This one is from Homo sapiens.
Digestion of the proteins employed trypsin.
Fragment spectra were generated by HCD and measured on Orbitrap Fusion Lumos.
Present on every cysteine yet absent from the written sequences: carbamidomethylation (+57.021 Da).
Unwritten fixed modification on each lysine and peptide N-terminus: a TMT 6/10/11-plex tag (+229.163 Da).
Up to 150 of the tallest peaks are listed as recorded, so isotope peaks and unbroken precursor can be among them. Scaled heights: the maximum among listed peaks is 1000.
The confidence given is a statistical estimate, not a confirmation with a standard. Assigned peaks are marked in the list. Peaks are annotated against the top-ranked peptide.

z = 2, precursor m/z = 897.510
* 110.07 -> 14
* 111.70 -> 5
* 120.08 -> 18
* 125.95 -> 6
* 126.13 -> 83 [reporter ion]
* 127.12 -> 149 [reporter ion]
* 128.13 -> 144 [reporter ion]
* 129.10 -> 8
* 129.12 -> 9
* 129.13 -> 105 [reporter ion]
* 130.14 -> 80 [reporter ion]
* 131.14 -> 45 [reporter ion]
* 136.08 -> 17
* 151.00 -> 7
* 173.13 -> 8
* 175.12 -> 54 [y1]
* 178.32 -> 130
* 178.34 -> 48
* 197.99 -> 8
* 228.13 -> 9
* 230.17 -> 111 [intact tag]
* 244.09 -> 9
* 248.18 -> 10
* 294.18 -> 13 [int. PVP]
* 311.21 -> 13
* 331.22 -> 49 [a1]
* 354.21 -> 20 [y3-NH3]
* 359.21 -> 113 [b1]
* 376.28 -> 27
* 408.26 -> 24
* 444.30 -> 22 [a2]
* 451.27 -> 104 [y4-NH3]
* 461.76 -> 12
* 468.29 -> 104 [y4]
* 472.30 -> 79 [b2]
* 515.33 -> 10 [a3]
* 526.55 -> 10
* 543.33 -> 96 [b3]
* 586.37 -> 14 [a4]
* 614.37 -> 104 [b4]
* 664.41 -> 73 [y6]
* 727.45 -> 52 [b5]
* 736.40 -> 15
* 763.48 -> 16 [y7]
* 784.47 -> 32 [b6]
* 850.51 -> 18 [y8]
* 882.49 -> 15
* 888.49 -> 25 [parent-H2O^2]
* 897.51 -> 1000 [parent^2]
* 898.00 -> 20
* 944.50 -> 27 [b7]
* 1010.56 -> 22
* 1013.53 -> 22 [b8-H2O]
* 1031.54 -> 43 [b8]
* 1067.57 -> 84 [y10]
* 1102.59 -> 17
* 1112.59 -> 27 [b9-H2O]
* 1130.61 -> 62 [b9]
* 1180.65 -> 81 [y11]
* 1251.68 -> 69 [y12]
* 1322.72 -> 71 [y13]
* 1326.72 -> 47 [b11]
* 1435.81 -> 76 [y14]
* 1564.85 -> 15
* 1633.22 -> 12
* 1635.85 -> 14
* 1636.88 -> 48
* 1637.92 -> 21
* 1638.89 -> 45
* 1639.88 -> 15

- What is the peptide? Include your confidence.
  ELAALGCSVPVPPVR 0.99